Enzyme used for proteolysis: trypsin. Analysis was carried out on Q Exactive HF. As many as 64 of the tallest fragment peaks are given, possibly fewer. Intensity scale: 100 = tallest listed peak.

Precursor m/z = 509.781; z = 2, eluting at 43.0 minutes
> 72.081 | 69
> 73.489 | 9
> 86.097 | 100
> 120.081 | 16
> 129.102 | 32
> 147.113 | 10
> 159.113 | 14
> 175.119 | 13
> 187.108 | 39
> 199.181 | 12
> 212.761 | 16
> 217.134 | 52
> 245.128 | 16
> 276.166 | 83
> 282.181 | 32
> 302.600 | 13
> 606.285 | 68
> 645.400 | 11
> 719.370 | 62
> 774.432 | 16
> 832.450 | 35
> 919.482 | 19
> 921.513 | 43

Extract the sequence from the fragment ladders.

The neutral mass calculated from the precursor m/z 509.781 and charge 2+ is 1017.547 Da.

For the y series, read from the C-terminus and start from water plus a proton (19.018):
y1 175.119: +156.101 = R
y2 276.166: +101.047 = T
y ion 606.285: +330.119 = a gap (residues unknown)
y ion 719.370: +113.085 = L/I
y ion 832.450: +113.080 = L/I
y ion 919.482: +87.032 = S
Taking the last y ion from MH+ leaves 99.07 = V

These steps get as far as VSLL{330.119}TR, leaving the gaps open. Mass does not tell L from I, so L stands for either.

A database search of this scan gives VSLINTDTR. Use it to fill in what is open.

NTD weighs 330.118, for the gap of 330.119.
The whole peptide comes to 1017.545 Da, against 1017.547 measured.

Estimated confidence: 99%
Peak annotations:
m/z 86.097: imm(L/I)
m/z 276.166: y2
m/z 72.081: imm(V)
m/z 606.285: y5
m/z 719.370: y6
m/z 187.108: b2
m/z 832.450: y7
m/z 282.181: b3-H2O
m/z 919.482: y8
m/z 159.113: a2
m/z 175.119: y1